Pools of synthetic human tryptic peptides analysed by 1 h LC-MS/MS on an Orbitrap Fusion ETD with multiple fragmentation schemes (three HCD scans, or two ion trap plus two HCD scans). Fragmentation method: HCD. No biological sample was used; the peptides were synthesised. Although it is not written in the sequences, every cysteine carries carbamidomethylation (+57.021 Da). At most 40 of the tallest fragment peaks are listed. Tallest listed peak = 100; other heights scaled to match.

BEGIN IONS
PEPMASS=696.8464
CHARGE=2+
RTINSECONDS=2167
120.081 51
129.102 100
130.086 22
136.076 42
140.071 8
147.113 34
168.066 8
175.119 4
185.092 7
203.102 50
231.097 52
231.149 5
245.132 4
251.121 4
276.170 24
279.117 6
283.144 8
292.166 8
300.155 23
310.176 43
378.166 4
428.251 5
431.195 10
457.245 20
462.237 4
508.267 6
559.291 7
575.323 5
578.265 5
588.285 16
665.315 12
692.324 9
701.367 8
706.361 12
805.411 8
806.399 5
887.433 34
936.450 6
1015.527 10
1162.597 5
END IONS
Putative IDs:
  TEFKGEIMFYK - secure
Chemical formula: C66H97N13O18S | Monoisotopic mass: 1391.6795 Da | Intensity explained: 88% | Backbone bonds with an ion: 8 of 10
Fragment ions: y1+ (147.113), y2+ (310.176), y3+ (457.245), y4+ (588.285), y5+ (701.367), y7+ (887.433), y8+ (1015.527), y8++ (508.267), y9+ (1162.597), b2+ (231.097), b3+ (378.166), b6+ (692.324), b7+ (805.411), b8+ (936.450), y1-H2O+ (129.102), y1-NH3+ (130.086), y2-H2O+ (292.166), a2+ (203.102), int. IM (245.132), int. MF-CO (251.121), int. FK (276.170), int. MF (279.117), int. GEI (300.155), int. KGEI (428.251), int. GEIM (431.195), int. EFKG (462.237), F immonium (120.081), Y immonium (136.076)